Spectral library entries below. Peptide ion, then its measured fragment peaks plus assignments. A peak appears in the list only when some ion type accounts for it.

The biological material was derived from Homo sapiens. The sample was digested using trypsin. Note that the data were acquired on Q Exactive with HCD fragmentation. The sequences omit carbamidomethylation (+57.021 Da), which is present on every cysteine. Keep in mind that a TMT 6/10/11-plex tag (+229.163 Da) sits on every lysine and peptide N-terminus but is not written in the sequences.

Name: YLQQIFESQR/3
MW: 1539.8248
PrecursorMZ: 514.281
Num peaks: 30
101.0710 84 immonium Q
102.0550 8 immonium E
112.0868 9 immonium R-NH3
120.0805 93 immonium F
136.0752 9 immonium Y
158.0918 18 y1-NH3
175.1183 78 y1
216.0970 19 internal SQ
230.1689 52 intact tag
249.1221 16 internal FE-CO
277.1168 14 internal FE
286.1505 11 y2-NH3
303.1765 7 y2
365.2372 21 a1
373.1812 11 y3-NH3
390.2079 49 y3
393.2320 98 b1
478.3210 19 a2
501.2395 13 y4-H2O
506.3163 100 b2
519.2502 44 y4
606.3802 14 a3
634.3741 82 b3
649.2908 6 y5-NH3
666.3176 96 y5
734.4370 15 a4
745.4059 6 b4-NH3
762.4326 42 b4
779.4016 18 y6
907.4669 5 y7
Conf.: very high, 99%

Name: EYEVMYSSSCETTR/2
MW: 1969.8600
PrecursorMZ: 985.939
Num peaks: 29
104.0531 6 immonium M
112.0868 7 immonium R-NH3
136.0755 31 immonium Y
158.0923 6 y1-NH3
175.1188 58 y1
230.1694 87 intact tag
259.1394 7 y2-NH3
276.1658 9 y2
331.2168 49 a1
359.2119 100 b1
377.2133 25 y3
391.1279 7 internal CET
392.1790 7 internal YEV
494.2797 11 a2
522.2755 35 b2
623.3207 26 a3
651.3177 100 b3
666.2901 7 y5
750.3876 64 b4
840.3506 9 y7
881.4279 53 b5
927.3776 20 y8
977.4217 10 parent-NH3^2+
1044.4863 11 b6
1090.4434 20 y9
1221.4783 29 y10
1320.5466 29 y11
1594.6422 8 b11
1612.6460 10 y13
Conf.: very high, 99%

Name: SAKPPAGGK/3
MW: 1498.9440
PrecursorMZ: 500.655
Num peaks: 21
230.1691 86 intact tag
289.2061 5 a1
317.2011 12 b1
329.7077 8 y5^2+
360.2437 7 a2
373.2514 41 b3^2+
376.2749 12 y1
378.2336 20 y6^2+
388.2387 15 b2
421.7789 4 b4^2+
433.2965 7 y2
490.3180 27 y3
505.8236 11 b6^2+
534.3329 4 b7^2+
556.8653 5 y7^2+
561.3519 13 y4
592.3799 3 y8^2+
658.4077 44 y5
717.5031 5 a3
745.4966 10 b3
755.4598 100 y6
Conf.: very high, 99%

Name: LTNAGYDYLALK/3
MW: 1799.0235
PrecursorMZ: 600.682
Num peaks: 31
136.0754 100 immonium Y
157.1331 4 internal LA-CO
185.1280 2 internal LA
193.0966 4 internal GY-CO
221.0917 4 internal GY
230.1690 15 intact tag
249.1590 3 internal YL-CO
251.1019 6 internal YD-CO
277.1545 1 internal YL
279.0967 8 internal YD
315.2592 3 a1
336.1182 4 internal GYD
343.2533 7 b1
376.2749 39 y1
407.1558 1 internal AGYD
444.3014 5 b2
489.3590 33 y2
530.3490 2 a3
558.3447 16 b3
560.3962 38 y3
629.3809 12 b4
669.3759 3 b5-NH3
673.4800 9 y4
686.4023 29 b5
821.4706 4 a6
836.5444 1 y5
849.4661 4 b6
947.4683 2 b7-NH3
964.4916 47 b7
1099.5607 3 a8
1127.5554 7 b8
Conf.: very high, 99%

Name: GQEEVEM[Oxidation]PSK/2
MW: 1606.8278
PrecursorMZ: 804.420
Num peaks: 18
230.1690 22 intact tag
287.1907 4 b1
376.2746 9 y1
387.2542 3 a2
415.2496 6 b2
516.2955 3 a3
544.2918 7 b3
560.3595 21 y3
643.3963 15 y4-CH4SO
645.3395 5 a4
673.3333 20 b4
772.4199 100 parent-CH4SO^2+
871.5035 4 y6-CH4SO
873.4480 10 a6
901.4434 20 b6
984.4813 10 b7-CH4SO
1000.5472 3 y7-CH4SO
1129.5901 2 y8-CH4SO
Conf.: very high, 99%